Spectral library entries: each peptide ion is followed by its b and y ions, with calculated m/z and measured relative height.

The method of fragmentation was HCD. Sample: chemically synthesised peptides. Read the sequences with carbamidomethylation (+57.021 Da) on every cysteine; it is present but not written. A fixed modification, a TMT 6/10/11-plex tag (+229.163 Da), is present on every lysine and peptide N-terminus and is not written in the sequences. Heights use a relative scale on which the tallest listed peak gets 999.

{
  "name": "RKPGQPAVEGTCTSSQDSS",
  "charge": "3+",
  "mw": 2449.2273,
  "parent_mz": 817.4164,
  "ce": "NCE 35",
  "mz_array": [193.082, 513.335, 597.380, 646.914, 711.435, 739.946, 790.470, 870.485, 921.009, 964.525, 1008.041, 1025.662, 1072.070, 1129.584],
  "intensity_array": [330, 490, 529, 709, 949, 659, 609, 559, 879, 999, 599, 170, 290, 280],
  "label": ["y2", "b5^2+", "b7^2+", "b8^2+", "b9^2+", "b10^2+", "b11^2+", "b12^2+", "b13^2+", "b14^2+", "b15^2+", "b5", "b16^2+", "b17^2+"]
}

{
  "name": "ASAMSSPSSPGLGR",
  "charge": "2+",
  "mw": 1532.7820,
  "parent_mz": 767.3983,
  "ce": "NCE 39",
  "mz_array": [175.119, 232.140, 301.207, 388.239, 402.246, 459.276, 499.299, 586.331, 590.317, 677.349, 764.381, 770.416, 857.448, 944.480, 948.466, 1035.498, 1075.520, 1146.557, 1189.572, 1233.589],
  "intensity_array": [999, 180, 649, 529, 70, 639, 490, 140, 519, 509, 619, 420, 220, 330, 150, 210, 180, 160, 70, 310],
  "label": ["y1", "y2", "b1", "b2", "y4", "b3", "y5", "y6", "b4", "b5", "b6", "y8", "y9", "y10", "b8", "b9", "y11", "y12", "b11", "y13"]
}

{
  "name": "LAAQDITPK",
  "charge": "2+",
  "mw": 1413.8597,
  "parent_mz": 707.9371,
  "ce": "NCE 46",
  "mz_array": [343.254, 376.276, 414.291, 473.328, 485.328, 574.376, 613.387, 687.460, 728.414, 802.487, 841.498, 942.546],
  "intensity_array": [919, 400, 749, 999, 340, 110, 150, 40, 779, 10, 60, 20],
  "label": ["b1", "y1", "b2", "y2", "b3", "y3", "b4", "y4", "b5", "y5", "b6", "b7"]
}

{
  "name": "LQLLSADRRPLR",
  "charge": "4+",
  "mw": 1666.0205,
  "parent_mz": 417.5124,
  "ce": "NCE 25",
  "mz_array": [175.119, 233.158, 343.254, 349.233, 361.884, 385.256, 399.579, 428.265, 442.265, 471.313, 485.781, 498.310, 542.323, 584.397, 598.865, 697.481, 970.577],
  "intensity_array": [20, 999, 30, 30, 30, 30, 10, 50, 20, 140, 120, 10, 50, 120, 10, 10, 190],
  "label": ["y1", "y5^3+", "b1", "y5^2+", "y9^3+", "y3", "y10^3+", "b9^3+", "y7^2+", "b2", "y8^2+", "b11^3+", "y9^2+", "b3", "y10^2+", "b4", "b7"]
}

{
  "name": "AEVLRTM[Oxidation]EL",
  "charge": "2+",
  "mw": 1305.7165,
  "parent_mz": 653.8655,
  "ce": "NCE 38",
  "mz_array": [132.102, 261.145, 301.207, 399.755, 408.180, 430.250, 450.279, 509.228, 523.797, 529.318, 588.318, 642.402, 778.413, 877.481, 1006.524],
  "intensity_array": [90, 50, 320, 480, 60, 500, 130, 30, 60, 999, 200, 619, 40, 60, 30],
  "label": ["y1", "y2", "b1", "b5^2+", "y3", "b2", "b6^2+", "y4", "b7^2+", "b3", "b8^2+", "b4", "y6", "y7", "y8"]
}

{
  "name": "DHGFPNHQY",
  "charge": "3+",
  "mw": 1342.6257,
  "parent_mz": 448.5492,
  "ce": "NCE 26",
  "mz_array": [182.081, 241.632, 270.142, 310.140, 343.677, 345.197, 403.185, 447.199, 449.224, 482.256, 517.754, 539.278, 561.242, 581.783, 658.294, 686.346, 783.399, 805.363, 862.384, 897.442],
  "intensity_array": [90, 659, 939, 90, 290, 150, 30, 200, 320, 220, 340, 999, 80, 40, 849, 509, 20, 60, 60, 350],
  "label": ["y1", "b2^2+", "b3^2+", "y2", "b4^2+", "b1", "y6^2+", "y3", "b6^2+", "b2", "b7^2+", "b3", "y4", "b8^2+", "y5", "b4", "b5", "y6", "y7", "b6"]
}

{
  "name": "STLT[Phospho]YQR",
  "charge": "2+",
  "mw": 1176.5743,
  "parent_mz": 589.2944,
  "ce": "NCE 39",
  "mz_array": [175.119, 303.178, 317.202, 418.250, 466.241],
  "intensity_array": [999, 110, 200, 300, 250],
  "label": ["y1", "y2", "b1", "b2", "y3"]
}